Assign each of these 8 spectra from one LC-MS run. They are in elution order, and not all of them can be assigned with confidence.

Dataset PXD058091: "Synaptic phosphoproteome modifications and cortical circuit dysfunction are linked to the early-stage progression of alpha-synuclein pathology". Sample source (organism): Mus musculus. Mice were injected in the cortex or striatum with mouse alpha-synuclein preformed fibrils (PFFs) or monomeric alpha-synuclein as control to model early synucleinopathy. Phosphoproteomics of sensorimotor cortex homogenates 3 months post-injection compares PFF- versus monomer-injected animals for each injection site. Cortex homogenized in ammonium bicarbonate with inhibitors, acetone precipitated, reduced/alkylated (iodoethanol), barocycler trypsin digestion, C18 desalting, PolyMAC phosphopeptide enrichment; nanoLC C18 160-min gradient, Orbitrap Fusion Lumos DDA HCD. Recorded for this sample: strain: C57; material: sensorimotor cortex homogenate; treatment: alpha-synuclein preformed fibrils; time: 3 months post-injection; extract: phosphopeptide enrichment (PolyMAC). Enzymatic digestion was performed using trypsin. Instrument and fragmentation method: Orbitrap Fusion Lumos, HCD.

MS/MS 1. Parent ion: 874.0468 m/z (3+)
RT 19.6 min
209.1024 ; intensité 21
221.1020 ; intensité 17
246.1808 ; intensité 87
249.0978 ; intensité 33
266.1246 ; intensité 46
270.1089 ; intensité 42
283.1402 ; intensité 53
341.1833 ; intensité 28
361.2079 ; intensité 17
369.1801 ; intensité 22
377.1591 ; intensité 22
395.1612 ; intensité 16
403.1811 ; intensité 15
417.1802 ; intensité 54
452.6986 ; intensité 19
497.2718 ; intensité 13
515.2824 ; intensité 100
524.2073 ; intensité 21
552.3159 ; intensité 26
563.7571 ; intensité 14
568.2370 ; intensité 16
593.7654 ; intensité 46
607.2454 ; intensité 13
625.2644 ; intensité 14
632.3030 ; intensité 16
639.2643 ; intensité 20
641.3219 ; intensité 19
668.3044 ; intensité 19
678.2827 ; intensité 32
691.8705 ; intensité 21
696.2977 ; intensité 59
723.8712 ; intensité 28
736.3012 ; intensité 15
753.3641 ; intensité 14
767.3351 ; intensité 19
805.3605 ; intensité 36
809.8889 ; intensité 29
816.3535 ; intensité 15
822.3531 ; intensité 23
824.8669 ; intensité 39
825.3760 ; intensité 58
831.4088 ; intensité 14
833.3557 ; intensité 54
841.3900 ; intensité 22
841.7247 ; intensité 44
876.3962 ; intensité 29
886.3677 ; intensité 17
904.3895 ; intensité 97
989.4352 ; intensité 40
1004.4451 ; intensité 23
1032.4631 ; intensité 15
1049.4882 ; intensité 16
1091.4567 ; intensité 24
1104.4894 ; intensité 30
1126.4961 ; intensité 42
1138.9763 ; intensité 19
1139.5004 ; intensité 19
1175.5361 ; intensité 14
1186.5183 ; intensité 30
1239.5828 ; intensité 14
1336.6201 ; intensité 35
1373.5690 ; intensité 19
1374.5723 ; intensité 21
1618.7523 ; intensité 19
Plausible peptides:
1) HQEETAHAPGQPLHC(+57.02)STGS(+79.97)PGDVK (prob. 85%)
2) HQEETAHAPGQPLHC(+57.02)S(+79.97)TGSPGDVK (prob. 10%)
Interpreted peaks under the best match: 209.1024 -> AH internal; 246.1808 -> y2+; 249.0978 -> b2-NH3+; 266.1246 -> b2+; 270.1089 -> PGD internal; 283.1402 -> PGQ internal; 361.2079 -> y3+; 377.1591 -> b3-H2O+; 417.1802 -> b7++; 452.6986 -> b8++; 497.2718 -> y5-H2O+; 515.2824 -> y5+; 524.2073 -> b4+; 593.7654 -> b11++; 607.2454 -> b5-H2O+; 641.3219 -> y7-H3PO4+; 678.2827 -> b6-H2O+; 696.2977 -> b6+; 805.3605 -> a7+; 809.8889 -> y16-H3PO4++; 833.3557 -> b7+; 841.3900 -> precursor-H3PO4+++; 841.7247 -> precursor-H3PO4+++ M+1; 876.3962 -> a8+; 904.3895 -> b8+; 989.4352 -> y10-H3PO4+; 1004.4451 -> b19-H3PO4++; 1104.4894 -> y21-H2O++; 1126.4961 -> y11-H3PO4+; 1186.5183 -> b11+; 1239.5828 -> y12-H3PO4+; 1336.6201 -> y13-H3PO4+; 1618.7523 -> y16-H3PO4+

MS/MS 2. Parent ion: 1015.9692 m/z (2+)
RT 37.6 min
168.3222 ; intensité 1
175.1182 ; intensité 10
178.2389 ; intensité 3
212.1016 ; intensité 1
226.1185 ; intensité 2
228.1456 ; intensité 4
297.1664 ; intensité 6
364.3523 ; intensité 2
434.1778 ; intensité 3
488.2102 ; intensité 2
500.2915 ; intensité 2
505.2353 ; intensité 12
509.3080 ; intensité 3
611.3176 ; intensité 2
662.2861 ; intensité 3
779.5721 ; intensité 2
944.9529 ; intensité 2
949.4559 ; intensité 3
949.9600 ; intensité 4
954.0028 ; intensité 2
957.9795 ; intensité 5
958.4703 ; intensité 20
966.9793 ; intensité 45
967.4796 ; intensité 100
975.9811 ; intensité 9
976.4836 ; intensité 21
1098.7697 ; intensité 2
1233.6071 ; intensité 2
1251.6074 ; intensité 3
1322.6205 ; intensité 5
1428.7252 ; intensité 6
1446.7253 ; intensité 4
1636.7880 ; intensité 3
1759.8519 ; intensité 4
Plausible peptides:
1) RAS(+79.97)GKEALQNIYDQSDR (prob. 90%)
Interpreted peaks: 175.1182 -> y1+; 228.1456 -> b2+; 297.1664 -> b3-H3PO4+; 488.2102 -> y4-NH3+; 505.2353 -> y4+; 611.3176 -> b6-H3PO4+; 966.9793 -> precursor-H3PO4++; 967.4796 -> precursor-H3PO4++ M+1; 1251.6074 -> y10+; 1322.6205 -> y11+; 1428.7252 -> b13-H3PO4+; 1636.7880 -> y14+

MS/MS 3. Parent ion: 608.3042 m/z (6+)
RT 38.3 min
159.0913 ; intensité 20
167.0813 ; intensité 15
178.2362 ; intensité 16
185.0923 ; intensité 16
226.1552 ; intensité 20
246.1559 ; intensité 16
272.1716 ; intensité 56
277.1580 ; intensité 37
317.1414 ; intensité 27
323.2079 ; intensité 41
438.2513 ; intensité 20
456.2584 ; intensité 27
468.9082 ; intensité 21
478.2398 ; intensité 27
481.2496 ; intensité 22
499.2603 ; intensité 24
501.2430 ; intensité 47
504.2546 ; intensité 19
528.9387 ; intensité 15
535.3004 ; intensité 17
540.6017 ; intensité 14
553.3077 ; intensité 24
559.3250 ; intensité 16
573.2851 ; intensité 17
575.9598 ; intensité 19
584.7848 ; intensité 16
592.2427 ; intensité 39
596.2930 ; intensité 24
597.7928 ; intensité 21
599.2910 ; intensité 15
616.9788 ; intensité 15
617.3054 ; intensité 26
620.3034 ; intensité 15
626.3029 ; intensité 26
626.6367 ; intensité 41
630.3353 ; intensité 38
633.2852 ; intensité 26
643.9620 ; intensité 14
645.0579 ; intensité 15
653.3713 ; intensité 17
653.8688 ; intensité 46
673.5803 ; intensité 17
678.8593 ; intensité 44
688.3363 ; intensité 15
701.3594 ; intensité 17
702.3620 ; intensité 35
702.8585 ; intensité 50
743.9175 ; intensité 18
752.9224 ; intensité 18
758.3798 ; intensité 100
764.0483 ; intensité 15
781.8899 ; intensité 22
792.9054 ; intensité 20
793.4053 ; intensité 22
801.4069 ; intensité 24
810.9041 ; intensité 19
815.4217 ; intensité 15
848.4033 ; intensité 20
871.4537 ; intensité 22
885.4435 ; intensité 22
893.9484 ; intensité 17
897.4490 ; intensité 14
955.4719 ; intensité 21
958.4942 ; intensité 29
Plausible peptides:
1) ARPSSPSTTWHRPASPC(+57.02)PSPGPGHALPPKPPS(+79.97)PR (prob. 70%)
2) ARPSSPSTTWHRPAS(+79.97)PC(+57.02)PSPGPGHALPPKPPSPR (prob. 15%)
Interpreted peaks under the best match: 159.0913 -> imm W; 272.1716 -> y2+; 317.1414 -> y5++; 323.2079 -> PPK internal; 438.2513 -> y4-H3PO4+; 478.2398 -> y8++; 481.2496 -> b5-H2O+; 499.2603 -> b5+; 528.9387 -> y15+++; 535.3004 -> y5-H3PO4+; 540.6017 -> b15+++; 626.3029 -> b17+++; 626.6367 -> b17+++ M+1; 633.2852 -> y5+; 743.9175 -> y15-H3PO4++; 758.3798 -> b14-NH3++; 792.9054 -> y15++; 793.4053 -> y15++ M+1; 801.4069 -> b15-H2O++; 885.4435 -> b9+; 897.4490 -> b26+++; 955.4719 -> y8+

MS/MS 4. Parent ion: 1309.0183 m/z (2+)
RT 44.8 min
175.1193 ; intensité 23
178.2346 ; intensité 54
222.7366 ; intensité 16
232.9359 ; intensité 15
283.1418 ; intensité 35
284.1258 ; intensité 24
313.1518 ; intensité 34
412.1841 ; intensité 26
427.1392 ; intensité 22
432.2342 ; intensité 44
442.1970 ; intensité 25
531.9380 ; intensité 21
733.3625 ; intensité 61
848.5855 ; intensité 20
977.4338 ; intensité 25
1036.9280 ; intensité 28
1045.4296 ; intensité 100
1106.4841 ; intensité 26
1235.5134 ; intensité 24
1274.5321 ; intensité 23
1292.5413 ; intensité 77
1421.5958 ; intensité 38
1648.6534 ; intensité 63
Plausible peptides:
1) GAATEPSQEGS(+79.97)TEGEEEDATEAWR (prob. 50%)
2) GAATEPSQEGST(+79.97)EGEEEDATEAWR (prob. 30%)
3) GAATEPS(+79.97)QEGSTEGEEEDATEAWR (prob. 5%)
Interpreted peaks under the best match: 175.1193 -> y1+; 283.1418 -> b4-H2O+; 313.1518 -> PSQ internal; 412.1841 -> b5-H2O+; 432.2342 -> y3+; 442.1970 -> EPSQ internal; 733.3625 -> y6+; 977.4338 -> y8+; 1045.4296 -> y19-H3PO4++; 1106.4841 -> y9+; 1235.5134 -> y10+; 1274.5321 -> y11-H2O+; 1292.5413 -> y11+; 1421.5958 -> y12+; 1648.6534 -> y15-H3PO4+

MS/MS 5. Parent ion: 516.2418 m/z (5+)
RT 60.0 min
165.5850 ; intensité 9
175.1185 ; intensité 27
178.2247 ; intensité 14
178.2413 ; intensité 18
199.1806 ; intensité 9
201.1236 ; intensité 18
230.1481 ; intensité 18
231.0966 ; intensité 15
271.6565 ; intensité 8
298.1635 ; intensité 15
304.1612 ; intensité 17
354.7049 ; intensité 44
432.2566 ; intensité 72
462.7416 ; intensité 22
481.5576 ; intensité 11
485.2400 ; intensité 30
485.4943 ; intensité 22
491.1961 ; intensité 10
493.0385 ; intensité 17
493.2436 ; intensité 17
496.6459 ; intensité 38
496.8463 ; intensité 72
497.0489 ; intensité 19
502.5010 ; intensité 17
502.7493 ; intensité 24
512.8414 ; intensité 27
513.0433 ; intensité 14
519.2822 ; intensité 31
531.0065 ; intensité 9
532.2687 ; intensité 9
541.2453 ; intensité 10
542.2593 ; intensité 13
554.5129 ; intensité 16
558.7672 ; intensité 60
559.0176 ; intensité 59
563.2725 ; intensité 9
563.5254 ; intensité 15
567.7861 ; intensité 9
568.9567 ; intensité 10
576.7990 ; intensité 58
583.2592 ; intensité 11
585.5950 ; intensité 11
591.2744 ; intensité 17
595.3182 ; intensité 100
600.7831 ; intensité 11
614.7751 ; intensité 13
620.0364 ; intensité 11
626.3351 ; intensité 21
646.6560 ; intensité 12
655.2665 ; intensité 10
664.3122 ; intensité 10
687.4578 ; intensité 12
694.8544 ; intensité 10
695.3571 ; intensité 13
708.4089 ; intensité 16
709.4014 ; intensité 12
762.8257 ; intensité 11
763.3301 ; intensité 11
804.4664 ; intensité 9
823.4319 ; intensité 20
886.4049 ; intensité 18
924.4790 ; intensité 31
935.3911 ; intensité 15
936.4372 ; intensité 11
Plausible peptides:
1) TKENS(+79.97)PHWEHVDLTDIYKER (prob. 85%)
2) T(+79.97)KENSPHWEHVDLTDIYKER (prob. 15%)
Interpreted peaks under the best match: 175.1185 -> y1+; 230.1481 -> b2+; 298.1635 -> y4++; 304.1612 -> y2+; 354.7049 -> y5++; 432.2566 -> y3+; 462.7416 -> y7++; 496.6459 -> precursor-H3PO4^5; 496.8463 -> precursor-H3PO4^5 M+1; 497.0489 -> precursor-H3PO4^5 M+2; 512.8414 -> precursor-NH3^5; 513.0433 -> precursor-NH3^5 M+1; 519.2822 -> y8++; 542.2593 -> b5-H3PO4+; 567.7861 -> y9-H2O++; 576.7990 -> y9++; 585.5950 -> b14+++; 595.3182 -> y4+; 614.7751 -> b10-H3PO4++; 626.3351 -> y10++; 646.6560 -> y15+++; 664.3122 -> b11-H3PO4++; 694.8544 -> y11++; 695.3571 -> y11++ M+1; 708.4089 -> y5+; 823.4319 -> y6+; 886.4049 -> b15-H3PO4++; 924.4790 -> y7+; 935.3911 -> b15++

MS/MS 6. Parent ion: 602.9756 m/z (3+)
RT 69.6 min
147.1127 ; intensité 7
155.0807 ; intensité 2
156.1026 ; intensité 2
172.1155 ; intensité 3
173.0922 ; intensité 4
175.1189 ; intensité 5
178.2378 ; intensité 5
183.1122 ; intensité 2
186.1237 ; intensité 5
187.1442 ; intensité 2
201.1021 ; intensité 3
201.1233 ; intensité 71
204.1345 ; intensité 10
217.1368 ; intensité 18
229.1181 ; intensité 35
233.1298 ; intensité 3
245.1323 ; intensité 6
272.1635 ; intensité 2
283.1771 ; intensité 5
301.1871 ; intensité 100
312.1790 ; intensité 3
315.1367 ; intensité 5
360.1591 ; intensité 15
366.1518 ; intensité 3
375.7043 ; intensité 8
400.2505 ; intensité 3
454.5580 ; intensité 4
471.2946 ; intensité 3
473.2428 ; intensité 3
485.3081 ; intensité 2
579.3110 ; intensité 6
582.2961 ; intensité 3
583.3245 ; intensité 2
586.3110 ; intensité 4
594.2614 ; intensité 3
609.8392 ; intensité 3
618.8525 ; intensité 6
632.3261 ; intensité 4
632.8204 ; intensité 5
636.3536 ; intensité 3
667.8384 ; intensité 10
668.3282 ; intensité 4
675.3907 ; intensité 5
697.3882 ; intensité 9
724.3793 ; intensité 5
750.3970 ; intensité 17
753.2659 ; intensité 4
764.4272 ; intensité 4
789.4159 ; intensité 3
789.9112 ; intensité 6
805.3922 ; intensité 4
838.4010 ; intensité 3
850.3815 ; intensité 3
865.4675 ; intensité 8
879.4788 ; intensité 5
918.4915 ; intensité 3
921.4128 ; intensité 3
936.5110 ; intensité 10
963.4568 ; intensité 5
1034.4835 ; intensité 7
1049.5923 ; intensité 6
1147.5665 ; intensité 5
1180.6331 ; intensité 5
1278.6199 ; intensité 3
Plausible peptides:
1) DIMLATGKLS(+79.97)PDAIPGK (prob. 98%)
Interpreted peaks: 147.1127 -> y1+; 155.0807 -> PG internal; 173.0922 -> AT internal; 186.1237 -> y2-H2O+; 201.1233 -> a2+; 204.1345 -> y2+; 217.1368 -> IM-CO internal; 229.1181 -> b2+; 245.1323 -> IM internal; 283.1771 -> y3-H2O+; 301.1871 -> y3+; 360.1591 -> b3+; 473.2428 -> b4+; 485.3081 -> y5+; 618.8525 -> y13-H3PO4++; 632.3261 -> y12++; 667.8384 -> y13++; 675.3907 -> y14-H3PO4++; 697.3882 -> y7+; 724.3793 -> y14++

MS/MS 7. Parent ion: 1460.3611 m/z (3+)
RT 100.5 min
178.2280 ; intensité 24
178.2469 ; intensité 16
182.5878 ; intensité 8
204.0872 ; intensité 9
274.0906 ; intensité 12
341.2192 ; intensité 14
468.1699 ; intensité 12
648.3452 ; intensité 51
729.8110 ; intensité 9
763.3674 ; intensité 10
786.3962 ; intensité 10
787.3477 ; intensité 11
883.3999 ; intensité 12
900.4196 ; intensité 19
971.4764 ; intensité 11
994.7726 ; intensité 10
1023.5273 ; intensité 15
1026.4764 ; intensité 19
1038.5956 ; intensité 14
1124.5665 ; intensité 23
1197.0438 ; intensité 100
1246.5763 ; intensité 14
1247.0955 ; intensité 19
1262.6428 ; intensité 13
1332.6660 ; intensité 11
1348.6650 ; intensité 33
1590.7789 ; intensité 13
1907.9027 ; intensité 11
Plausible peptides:
1) LLSENEDVLAEFATGQVAVPEDGSWMEISHTFIDYGPGVR (prob. 90%)
Interpreted peaks: 648.3452 -> y6+; 763.3674 -> y7+; 883.3999 -> b8-NH3+; 900.4196 -> b8+; 1023.5273 -> y9+; 1026.4764 -> y18++; 1124.5665 -> y10+; 1197.0438 -> y21++; 1246.5763 -> y22++; 1348.6650 -> y12+; 1590.7789 -> y14+; 1907.9027 -> y16+

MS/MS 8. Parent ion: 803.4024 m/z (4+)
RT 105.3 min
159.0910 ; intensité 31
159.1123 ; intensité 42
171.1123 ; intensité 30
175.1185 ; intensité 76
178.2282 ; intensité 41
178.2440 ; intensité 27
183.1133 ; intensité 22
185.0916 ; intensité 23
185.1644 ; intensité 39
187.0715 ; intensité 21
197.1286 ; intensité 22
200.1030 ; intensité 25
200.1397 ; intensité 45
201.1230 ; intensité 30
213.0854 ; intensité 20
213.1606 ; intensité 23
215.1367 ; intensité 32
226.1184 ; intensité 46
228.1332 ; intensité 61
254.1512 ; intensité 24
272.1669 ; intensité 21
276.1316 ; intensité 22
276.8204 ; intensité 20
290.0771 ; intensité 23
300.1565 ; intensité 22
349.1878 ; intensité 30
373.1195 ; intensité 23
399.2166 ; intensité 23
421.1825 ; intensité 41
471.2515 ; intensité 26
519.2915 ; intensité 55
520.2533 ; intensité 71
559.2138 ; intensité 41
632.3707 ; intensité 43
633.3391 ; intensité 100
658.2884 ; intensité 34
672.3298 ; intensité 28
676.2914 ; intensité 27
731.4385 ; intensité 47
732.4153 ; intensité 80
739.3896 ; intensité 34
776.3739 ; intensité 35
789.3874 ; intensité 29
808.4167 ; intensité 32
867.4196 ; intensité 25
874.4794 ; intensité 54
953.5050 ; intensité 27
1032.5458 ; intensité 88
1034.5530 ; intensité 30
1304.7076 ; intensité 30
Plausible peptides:
1) SVC(+57.02)ETVLMDFDALVQAQTGLGTAAVIVMDR (prob. 90%)
Interpreted peaks: 159.1123 -> a2+; 175.1185 -> y1+; 228.1332 -> GLG internal; 300.1565 -> DAL internal; 421.1825 -> y3+; 520.2533 -> y4+; 559.2138 -> b5-H2O+; 633.3391 -> y5+; 658.2884 -> b6-H2O+; 676.2914 -> b6+; 732.4153 -> y6+; 789.3874 -> b7+; 874.4794 -> y8+; 1032.5458 -> y10+